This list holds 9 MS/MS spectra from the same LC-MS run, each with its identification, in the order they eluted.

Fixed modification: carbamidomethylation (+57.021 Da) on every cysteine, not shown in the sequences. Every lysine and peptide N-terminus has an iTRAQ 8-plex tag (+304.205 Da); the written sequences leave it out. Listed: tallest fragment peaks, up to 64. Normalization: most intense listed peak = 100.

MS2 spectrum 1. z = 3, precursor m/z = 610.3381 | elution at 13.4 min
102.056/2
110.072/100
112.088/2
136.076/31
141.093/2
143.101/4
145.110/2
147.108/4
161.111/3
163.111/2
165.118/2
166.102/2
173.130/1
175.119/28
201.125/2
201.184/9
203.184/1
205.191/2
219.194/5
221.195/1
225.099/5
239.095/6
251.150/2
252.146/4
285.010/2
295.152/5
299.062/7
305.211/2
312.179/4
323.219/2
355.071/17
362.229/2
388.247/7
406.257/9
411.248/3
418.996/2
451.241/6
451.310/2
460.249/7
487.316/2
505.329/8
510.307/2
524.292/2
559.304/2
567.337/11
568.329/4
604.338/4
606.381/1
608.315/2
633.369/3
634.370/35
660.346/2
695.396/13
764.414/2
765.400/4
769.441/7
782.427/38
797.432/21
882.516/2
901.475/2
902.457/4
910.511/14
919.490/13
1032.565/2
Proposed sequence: TVEYLHSQGVVHR
Conf.: 99%
Molecular formula: C74[13C]7H129N24[15N]O23 | Precursor error: +1.4 ppm | Explained intensity: 79% | Measured neutral mass: 1827.992 Da
Fragment matches:
* 102.056 = imm E
* 110.072 = imm H
* 112.088 = imm R-NH3
* 136.076 = imm Y
* 175.119 = y1
* 225.099 = internal-HS
* 251.150 = internal-LH
* 295.152 = y2-NH3
* 305.211 = cleaved tag
* 312.179 = y2
* 406.257 = b1
* 411.248 = y3
* 451.241 = y8-H2O++
* 460.249 = y8++
* 487.316 = b2-H2O
* 505.329 = b2
* 510.307 = y4
* 524.292 = b6++
* 567.337 = y5
* 604.338 = p-H2O+++
* 606.381 = a3
* 634.370 = b3
* 660.346 = b9++
* 695.396 = y6
* 764.414 = y7-H2O
* 765.400 = y7-NH3
* 769.441 = a4
* 782.427 = y7
* 797.432 = b4
* 901.475 = y8-H2O
* 902.457 = y8-NH3
* 910.511 = b5
* 919.490 = y8
* 1032.565 = y9

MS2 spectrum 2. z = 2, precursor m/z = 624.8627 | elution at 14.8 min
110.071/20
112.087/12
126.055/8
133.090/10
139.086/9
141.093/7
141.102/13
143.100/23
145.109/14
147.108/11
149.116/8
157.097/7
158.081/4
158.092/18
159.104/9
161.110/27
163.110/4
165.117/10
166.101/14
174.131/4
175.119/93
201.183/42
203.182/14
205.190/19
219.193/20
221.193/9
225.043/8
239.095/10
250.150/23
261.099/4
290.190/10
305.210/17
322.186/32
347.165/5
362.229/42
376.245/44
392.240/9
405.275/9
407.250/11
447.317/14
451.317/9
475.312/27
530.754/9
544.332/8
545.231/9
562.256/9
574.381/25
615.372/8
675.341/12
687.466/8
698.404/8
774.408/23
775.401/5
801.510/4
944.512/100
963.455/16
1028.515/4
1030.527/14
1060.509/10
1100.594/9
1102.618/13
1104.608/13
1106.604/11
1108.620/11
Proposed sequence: GIVINTGDR
Conf.: 99%
Molecular formula: C46[13C]7H93N16[15N]O17 | Precursor error: -2.6 ppm | Explained intensity: 31% | Organism: Ctenopharyngodon idella | Measured neutral mass: 1247.711 Da
Fragment matches:
* 112.087 = imm R-NH3
* 158.092 = y1-NH3
* 175.119 = y1
* 305.210 = cleaved tag
* 347.165 = y3
* 362.229 = b1
* 447.317 = a2
* 475.312 = b2
* 545.231 = y5-NH3
* 562.256 = y5
* 574.381 = b3
* 675.341 = y6
* 687.466 = b4
* 774.408 = y7
* 801.510 = b5

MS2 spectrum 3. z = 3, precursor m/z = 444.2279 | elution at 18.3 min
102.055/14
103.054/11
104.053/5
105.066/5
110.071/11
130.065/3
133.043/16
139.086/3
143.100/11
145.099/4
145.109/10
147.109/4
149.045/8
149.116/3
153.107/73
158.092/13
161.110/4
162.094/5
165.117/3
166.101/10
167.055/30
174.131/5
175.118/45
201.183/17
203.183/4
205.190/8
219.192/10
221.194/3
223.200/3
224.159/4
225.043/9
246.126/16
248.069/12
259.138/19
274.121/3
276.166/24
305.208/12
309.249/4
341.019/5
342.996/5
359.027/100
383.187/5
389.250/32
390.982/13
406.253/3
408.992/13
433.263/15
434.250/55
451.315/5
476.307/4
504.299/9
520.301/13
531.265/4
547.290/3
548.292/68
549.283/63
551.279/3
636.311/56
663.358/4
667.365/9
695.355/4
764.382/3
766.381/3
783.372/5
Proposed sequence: ENFSCLTR
Conf.: 99%
Molecular formula: C49[13C]7H91N16[15N]O18S | Precursor error: -2.6 ppm | Explained intensity: 51% | Organism: Ctenopharyngodon idella | Measured neutral mass: 1329.662 Da
Fragment matches:
* 102.055 = imm E
* 133.043 = imm C(cam)
* 158.092 = y1-NH3
* 175.118 = y1
* 246.126 = internal-CL-CO
* 248.069 = internal-SC
* 259.138 = y2-NH3
* 274.121 = internal-CL
* 276.166 = y2
* 383.187 = y6-H2O++
* 389.250 = y3
* 406.253 = a1
* 434.250 = b1
* 520.301 = a2
* 531.265 = b2-NH3
* 548.292 = b2
* 549.283 = y4
* 636.311 = y5
* 667.365 = a3
* 695.355 = b3
* 764.382 = b4-H2O
* 783.372 = y6

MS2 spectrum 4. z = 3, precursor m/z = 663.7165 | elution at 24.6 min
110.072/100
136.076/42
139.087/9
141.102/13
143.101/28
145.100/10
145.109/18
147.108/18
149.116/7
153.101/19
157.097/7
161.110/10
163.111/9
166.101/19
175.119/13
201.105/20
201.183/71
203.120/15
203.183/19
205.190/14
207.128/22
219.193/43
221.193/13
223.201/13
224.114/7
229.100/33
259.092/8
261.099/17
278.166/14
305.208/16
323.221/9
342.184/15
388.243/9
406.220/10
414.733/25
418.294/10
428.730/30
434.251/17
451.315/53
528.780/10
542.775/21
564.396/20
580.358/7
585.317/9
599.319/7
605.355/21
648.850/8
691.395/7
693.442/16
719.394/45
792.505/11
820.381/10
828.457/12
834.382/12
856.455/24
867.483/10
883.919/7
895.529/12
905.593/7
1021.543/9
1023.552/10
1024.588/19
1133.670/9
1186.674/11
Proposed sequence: TAQNHPMLVELK
Conf.: 99%
Molecular formula: C74[13C]14H149N23[15N]2O24S | Precursor error: -3.1 ppm | Explained intensity: 37% | Measured neutral mass: 1988.128 Da
Fragment matches:
* 110.072 = imm H
* 305.208 = cleaved tag
* 342.184 = internal-PML
* 388.243 = y4-NH3++
* 428.730 = b5++
* 451.315 = y1
* 542.775 = b7++
* 564.396 = y2
* 599.319 = b8++
* 605.355 = b3
* 648.850 = b9++
* 691.395 = a4
* 693.442 = y3
* 719.394 = b4
* 792.505 = y4
* 828.457 = a5
* 856.455 = b5
* 905.593 = y5
* 1133.670 = y7

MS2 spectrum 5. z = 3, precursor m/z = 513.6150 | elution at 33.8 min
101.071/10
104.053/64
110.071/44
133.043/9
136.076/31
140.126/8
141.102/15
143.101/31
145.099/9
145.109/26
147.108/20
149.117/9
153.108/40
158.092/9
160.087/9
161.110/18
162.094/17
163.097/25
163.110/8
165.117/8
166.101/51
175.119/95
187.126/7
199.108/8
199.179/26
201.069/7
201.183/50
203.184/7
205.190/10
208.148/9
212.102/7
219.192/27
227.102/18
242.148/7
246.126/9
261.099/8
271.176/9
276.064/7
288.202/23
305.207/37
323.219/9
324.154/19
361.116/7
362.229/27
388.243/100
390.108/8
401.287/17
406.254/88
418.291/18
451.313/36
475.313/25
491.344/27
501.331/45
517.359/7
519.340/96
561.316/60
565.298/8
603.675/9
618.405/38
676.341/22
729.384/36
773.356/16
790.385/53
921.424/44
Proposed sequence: TIVMNDCIIR
Conf.: 99%
Molecular formula: C58[13C]7H115N18[15N]O19S2 | Precursor error: -2.0 ppm | Explained intensity: 45% | Measured neutral mass: 1537.823 Da
Fragment matches:
* 104.053 = imm M
* 133.043 = imm C(cam)
* 158.092 = y1-NH3
* 175.119 = y1
* 271.176 = y2-NH3
* 276.064 = internal-DC
* 288.202 = y2
* 361.116 = internal-MND
* 390.108 = internal-NDC
* 401.287 = y3
* 406.254 = b1
* 491.344 = a2
* 501.331 = b2-H2O
* 519.340 = b2
* 561.316 = y4
* 618.405 = b3
* 676.341 = y5
* 773.356 = y6-NH3
* 790.385 = y6
* 921.424 = y7

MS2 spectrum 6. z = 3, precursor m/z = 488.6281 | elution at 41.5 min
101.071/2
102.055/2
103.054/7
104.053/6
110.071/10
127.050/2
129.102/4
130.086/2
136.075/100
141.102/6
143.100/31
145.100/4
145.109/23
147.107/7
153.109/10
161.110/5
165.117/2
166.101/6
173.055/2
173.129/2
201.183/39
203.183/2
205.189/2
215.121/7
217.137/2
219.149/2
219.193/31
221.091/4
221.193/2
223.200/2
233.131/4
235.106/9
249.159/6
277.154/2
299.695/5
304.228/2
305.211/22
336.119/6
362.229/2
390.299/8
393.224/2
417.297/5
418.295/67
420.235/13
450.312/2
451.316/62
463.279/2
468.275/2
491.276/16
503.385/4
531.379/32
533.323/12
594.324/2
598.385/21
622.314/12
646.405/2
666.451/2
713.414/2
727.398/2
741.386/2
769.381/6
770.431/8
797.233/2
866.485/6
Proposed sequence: ILYGDFK
Conf.: 99%
Molecular formula: C56[13C]14H110N14[15N]2O17 | Precursor error: -1.4 ppm | Explained intensity: 53% | Measured neutral mass: 1462.862 Da
Fragment matches:
* 136.075 = imm Y
* 173.055 = internal-GD
* 221.091 = internal-YG
* 249.159 = internal-LY-CO
* 277.154 = internal-LY
* 299.695 = y2++
* 305.211 = cleaved tag
* 336.119 = internal-YGD
* 390.299 = a1
* 418.295 = b1
* 451.316 = y1
* 503.385 = a2
* 531.379 = b2
* 598.385 = y2
* 666.451 = a3
* 713.414 = y3
* 770.431 = y4
* 866.485 = b5

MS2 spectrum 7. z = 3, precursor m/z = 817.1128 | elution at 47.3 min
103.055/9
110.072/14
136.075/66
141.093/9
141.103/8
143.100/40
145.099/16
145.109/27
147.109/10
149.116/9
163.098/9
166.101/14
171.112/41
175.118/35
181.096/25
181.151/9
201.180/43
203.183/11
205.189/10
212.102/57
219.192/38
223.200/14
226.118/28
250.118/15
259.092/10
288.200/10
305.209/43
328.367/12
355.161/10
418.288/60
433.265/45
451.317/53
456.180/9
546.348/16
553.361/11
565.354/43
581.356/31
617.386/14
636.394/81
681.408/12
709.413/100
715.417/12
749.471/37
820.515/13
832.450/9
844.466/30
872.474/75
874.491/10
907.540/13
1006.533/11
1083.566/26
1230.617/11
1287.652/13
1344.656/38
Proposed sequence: LYQYPNFGGPTSALANK
Conf.: 99%
Molecular formula: C99[13C]14H173N27[15N]2O31 | Precursor error: -4.0 ppm | Explained intensity: 55% | Organism: Ctenopharyngodon idella | Measured neutral mass: 2448.317 Da
Fragment matches:
* 136.075 = imm Y
* 212.102 = internal-PN
* 305.209 = cleaved tag
* 418.288 = b1
* 451.317 = y1
* 553.361 = a2
* 565.354 = y2
* 581.356 = b2
* 636.394 = y3
* 681.408 = a3
* 709.413 = b3
* 749.471 = y4
* 820.515 = y5
* 872.474 = b4
* 907.540 = y6
* 1083.566 = b6
* 1230.617 = b7
* 1287.652 = b8
* 1344.656 = b9

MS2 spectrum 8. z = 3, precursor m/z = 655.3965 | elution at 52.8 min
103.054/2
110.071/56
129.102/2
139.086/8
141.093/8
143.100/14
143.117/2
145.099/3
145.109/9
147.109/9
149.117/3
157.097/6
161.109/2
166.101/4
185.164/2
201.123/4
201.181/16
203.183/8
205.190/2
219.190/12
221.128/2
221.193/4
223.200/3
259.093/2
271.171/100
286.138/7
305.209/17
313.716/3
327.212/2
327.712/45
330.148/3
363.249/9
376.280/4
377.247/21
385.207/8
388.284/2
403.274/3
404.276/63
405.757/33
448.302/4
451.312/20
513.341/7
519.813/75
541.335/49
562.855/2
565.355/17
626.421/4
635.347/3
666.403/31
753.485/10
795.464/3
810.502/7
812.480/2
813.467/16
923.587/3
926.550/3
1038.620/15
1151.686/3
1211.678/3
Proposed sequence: VHLVGIDIFTNK
Conf.: 99%
Molecular formula: C77[13C]14H150N22[15N]2O23 | Precursor error: -2.0 ppm | Explained intensity: 80% | Organism: Ctenopharyngodon idella | Measured neutral mass: 1963.168 Da
Fragment matches:
* 110.071 = imm H
* 129.102 = internal-VG-CO
* 157.097 = internal-VG
* 271.171 = b2++
* 286.138 = internal-GID
* 305.209 = cleaved tag
* 327.712 = b3++
* 376.280 = a1
* 377.247 = b4++
* 385.207 = internal-VGID
* 404.276 = b1
* 405.757 = b5++
* 451.312 = y1
* 513.341 = a2
* 519.813 = b7++
* 541.335 = b2
* 565.355 = y2
* 626.421 = a3
* 666.403 = y3
* 753.485 = b4
* 795.464 = y4-H2O
* 810.502 = b5
* 813.467 = y4
* 923.587 = b6
* 926.550 = y5
* 1038.620 = b7
* 1151.686 = b8
* 1211.678 = y8

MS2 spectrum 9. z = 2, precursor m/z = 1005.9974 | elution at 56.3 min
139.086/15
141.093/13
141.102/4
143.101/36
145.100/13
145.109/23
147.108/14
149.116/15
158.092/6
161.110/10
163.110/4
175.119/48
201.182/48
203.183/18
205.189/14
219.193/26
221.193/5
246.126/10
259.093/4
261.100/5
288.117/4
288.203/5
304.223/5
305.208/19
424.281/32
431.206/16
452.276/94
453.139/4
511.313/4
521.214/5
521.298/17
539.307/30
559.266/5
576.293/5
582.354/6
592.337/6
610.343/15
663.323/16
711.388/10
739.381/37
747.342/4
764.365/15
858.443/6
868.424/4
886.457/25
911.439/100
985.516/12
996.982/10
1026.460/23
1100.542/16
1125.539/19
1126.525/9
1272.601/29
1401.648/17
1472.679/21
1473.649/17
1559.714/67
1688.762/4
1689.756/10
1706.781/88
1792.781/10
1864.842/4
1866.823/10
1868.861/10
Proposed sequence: FSAEFVDFTSQCLR
Conf.: 99%
Molecular formula: C83[13C]7H135N22[15N]O27S | Precursor error: -1.1 ppm | Explained intensity: 66% | Organism: Ctenopharyngodon idella | Measured neutral mass: 2009.980 Da
Fragment matches:
* 158.092 = y1-NH3
* 175.119 = y1
* 288.117 = internal-SAE
* 288.203 = y2
* 424.281 = a1
* 431.206 = y3-NH3
* 452.276 = b1
* 511.313 = a2
* 521.298 = b2-H2O
* 539.307 = b2
* 559.266 = y4-NH3
* 576.293 = y4
* 582.354 = a3
* 592.337 = b3-H2O
* 610.343 = b3
* 663.323 = y5
* 739.381 = b4
* 747.342 = y6-NH3
* 764.365 = y6
* 886.457 = b5
* 911.439 = y7
* 985.516 = b6
* 996.982 = p-H2O++
* 1026.460 = y8
* 1100.542 = b7
* 1125.539 = y9
* 1272.601 = y10
* 1401.648 = y11
* 1472.679 = y12
* 1559.714 = y13
* 1706.781 = b12-NH3

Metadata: Proteolysis: trypsin. Which instrument? Q Exactive.